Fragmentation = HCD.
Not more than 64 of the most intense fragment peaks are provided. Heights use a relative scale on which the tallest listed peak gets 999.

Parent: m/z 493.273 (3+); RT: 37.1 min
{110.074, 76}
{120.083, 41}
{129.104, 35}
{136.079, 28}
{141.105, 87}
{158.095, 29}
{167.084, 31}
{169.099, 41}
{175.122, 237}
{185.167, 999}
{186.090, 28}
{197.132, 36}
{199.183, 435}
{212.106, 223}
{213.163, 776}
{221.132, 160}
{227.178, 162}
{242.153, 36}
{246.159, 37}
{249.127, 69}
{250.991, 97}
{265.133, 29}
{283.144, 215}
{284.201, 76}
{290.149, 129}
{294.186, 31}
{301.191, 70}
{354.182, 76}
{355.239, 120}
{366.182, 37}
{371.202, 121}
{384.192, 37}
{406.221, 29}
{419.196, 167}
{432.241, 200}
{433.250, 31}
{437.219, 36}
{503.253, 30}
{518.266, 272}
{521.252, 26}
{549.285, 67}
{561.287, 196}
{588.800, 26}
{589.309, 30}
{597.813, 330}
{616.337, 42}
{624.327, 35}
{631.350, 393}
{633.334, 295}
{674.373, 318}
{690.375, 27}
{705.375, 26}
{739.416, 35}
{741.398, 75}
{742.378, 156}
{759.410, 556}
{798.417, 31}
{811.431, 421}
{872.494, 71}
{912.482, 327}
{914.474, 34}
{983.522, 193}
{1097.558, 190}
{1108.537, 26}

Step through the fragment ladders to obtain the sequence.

The precursor ion (m/z 493.273, charge 3+) has a neutral mass of 1476.797 Da.

y series read C-terminus first; origin at water plus a proton (19.018):
y1 175.122: +156.104 = R
y2 246.159: +71.037 = A
y3 432.241: +186.082 = W
y4 561.287: +129.046 = E
y5 674.373: +113.086 = L/I
y6 811.431: +137.058 = H
y7 912.482: +101.051 = T
y8 983.522: +71.040 = A
y9 1097.558: +114.036 = N
How far from the last y ion to MH+? 380.25 = a stretch that the mass alone does not identify

We read the b series from the N-terminus, starting from a proton (1.007):
b2 213.163: +212.156 = a gap that could be L/I + V
b3 284.201: +71.038 = A

Between the cleavages of b 284.201 and y 1097.558, by the precursor mass: 97.05 = P

Combined: {212.156}APNATHLEWAR. These steps give only the mass of each gap. Leu and Ile weigh the same, so both are written L.

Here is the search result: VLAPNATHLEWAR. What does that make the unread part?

VL weighs 212.152, for the gap of 212.156.
Peptide mass: 1476.784 Da (calculated).

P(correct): 99%
Fragment ions: Imm-H (110.07); internal AP-28 (141.11); y1-17 (158.10); internal AP (169.10); y1 (175.12); a2 (185.17); internal NA (186.09); internal PN (212.11); b2 (213.16); y2 (246.16); internal APN (283.14); b3 (284.20); internal APNA (354.18); internal PNAT (384.19); y6^2+ (406.22); y3 (432.24); internal PNATH (521.25); y9^2+ (549.29); y4 (561.29); y10-18^2+ (588.80); y10^2+ (597.81); y11-18^2+ (624.33); y11^2+ (633.33); y5 (674.37); y6 (811.43); y7 (912.48); y8 (983.52); y9 (1097.56)